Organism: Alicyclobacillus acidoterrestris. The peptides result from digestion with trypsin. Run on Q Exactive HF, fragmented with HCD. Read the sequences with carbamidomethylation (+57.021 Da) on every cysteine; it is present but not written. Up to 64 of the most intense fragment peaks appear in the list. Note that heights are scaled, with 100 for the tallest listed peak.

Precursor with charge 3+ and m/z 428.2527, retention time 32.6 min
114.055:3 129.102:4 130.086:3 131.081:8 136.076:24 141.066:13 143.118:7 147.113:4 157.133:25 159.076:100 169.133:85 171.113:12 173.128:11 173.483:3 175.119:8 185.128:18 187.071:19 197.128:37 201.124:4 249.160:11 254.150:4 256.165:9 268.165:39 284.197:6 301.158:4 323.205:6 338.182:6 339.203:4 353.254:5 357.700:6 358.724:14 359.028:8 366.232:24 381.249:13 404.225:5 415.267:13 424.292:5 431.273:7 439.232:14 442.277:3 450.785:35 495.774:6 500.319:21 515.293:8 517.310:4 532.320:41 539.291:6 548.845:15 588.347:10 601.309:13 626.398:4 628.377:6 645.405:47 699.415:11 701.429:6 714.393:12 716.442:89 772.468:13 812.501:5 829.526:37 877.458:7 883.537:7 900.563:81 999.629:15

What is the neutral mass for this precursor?
M = (m/z − 1.00728) × 3 = 1281.736 Da.

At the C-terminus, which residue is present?
Lysine, symbol K.

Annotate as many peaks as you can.
y1	147.113
y3	431.273
y4	532.320
y5	645.405
y5++	323.205
y6	716.442
y6++	358.724
y7	829.526
y7++	415.267
y8	900.563
y8++	450.785
y9	999.629
y9++	500.319
y10++	548.845
y10+++	366.232
b2	187.071
y1-H2O	129.102
y1-NH3	130.086
y4-NH3	515.293
y5-NH3	628.377
y6-NH3	699.415
y7-NH3	812.501
y8-NH3	883.537
a2	159.076
internal VA-CO	143.118
internal AL-CO	157.133
internal PV-CO	169.133
internal VA	171.113
internal AL	185.128
internal PV	197.128
internal ALA	256.165
internal APV	268.165
internal VAL	284.197
internal APVA	339.203
internal PVAL	381.249
internal ALTR	442.277

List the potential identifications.
- DAPVALALTRQK (99%)